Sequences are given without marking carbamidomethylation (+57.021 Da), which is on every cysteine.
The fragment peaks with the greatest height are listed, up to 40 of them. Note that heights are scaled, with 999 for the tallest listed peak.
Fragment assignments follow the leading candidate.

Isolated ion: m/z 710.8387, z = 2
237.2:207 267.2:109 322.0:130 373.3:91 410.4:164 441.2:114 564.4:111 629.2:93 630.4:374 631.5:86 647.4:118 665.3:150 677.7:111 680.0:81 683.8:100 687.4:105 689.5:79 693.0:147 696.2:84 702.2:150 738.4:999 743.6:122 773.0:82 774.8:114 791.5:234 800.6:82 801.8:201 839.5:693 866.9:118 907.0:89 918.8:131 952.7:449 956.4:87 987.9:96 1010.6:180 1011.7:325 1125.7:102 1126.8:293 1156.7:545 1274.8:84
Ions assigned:
738.4,y5
839.5,y6 +T
952.7,y7 +L
1156.7,y9 +GF
1274.8,b10
564.4,b5-H2O
665.3,b6-H2O
237.2,a2
441.2,a4
702.2,parent-H2O^2+
Best hit: TYGFLTPEFW[+31.9898]K
P(correct): 0.85
Also possible: none
Calculated monoisotopic mass: 1419.6711 Da
Bonds covered: 5 of 10
Precursor neutral mass: 1419.663 Da
Residues whose order the peaks leave open: T1-Y2, G3-F4, P7-W10

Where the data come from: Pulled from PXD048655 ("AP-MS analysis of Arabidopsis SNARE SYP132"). Biological source: Arabidopsis thaliana. Plasma membrane fractions; GFP-trap co-immunoprecipitation; FASP tryptic digestion; nanoLC on a 50 cm C18 PepMap column with a 135 min gradient; Orbitrap Elite positive mode, top-3 CID/HCD data-dependent MS2. The sample: material: plasma membrane fraction, GFP-trap co-immunoprecipitate. Digestion enzyme: trypsin. The mass spectrometer used was LTQ Orbitrap Elite, with CID as the fragmentation method. Fragment m/z values are accurate only to about 0.5.